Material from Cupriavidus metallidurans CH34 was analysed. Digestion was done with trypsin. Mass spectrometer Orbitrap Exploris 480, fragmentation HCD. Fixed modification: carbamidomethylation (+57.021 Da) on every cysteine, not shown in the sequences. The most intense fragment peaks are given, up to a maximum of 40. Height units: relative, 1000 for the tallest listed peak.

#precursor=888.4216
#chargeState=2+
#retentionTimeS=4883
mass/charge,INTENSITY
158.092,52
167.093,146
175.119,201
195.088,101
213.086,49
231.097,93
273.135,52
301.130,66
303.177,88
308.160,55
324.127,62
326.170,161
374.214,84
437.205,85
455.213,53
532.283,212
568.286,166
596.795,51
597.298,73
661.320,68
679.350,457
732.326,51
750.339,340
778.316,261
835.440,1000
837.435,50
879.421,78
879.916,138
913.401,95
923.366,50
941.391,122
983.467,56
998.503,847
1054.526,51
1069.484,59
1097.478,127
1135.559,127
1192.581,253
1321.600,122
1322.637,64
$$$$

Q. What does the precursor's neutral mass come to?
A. The calculation (m/z − 1.00728) × 2 returns 1774.829 Da.

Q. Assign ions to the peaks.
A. 835.440 = y9, 998.503 = y10, 679.350 = y7, 1192.581 = y12, 532.283 = y6, 175.119 = y1, 568.286 = y11^2+, 326.170 = b3, 167.093 = int(GH-CO), 879.916 = prec-H2O^2+ 13C, 1097.478 = b10, 1135.559 = y11, 941.391 = b8, 195.088 = int(GH), 913.401 = a8, 231.097 = int(TE), 303.177 = y3, 437.205 = b4-H2O, 374.214 = y4, 879.421 = prec-H2O^2+, 597.298 = y12^2+ 13C, 661.320 = y13^2+, 301.130 = int(HY), 324.127 = int(EGH), 308.160 = b3-H2O, 455.213 = b4, 273.135 = int(HY-CO), 158.092 = y1-NH3, 596.795 = y12^2+, 213.086 = int(TE-H2O)

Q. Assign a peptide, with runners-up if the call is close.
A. {"[Gln->pyro-Glu]-QLTEEGHYGVFGTAGAR": 0.99}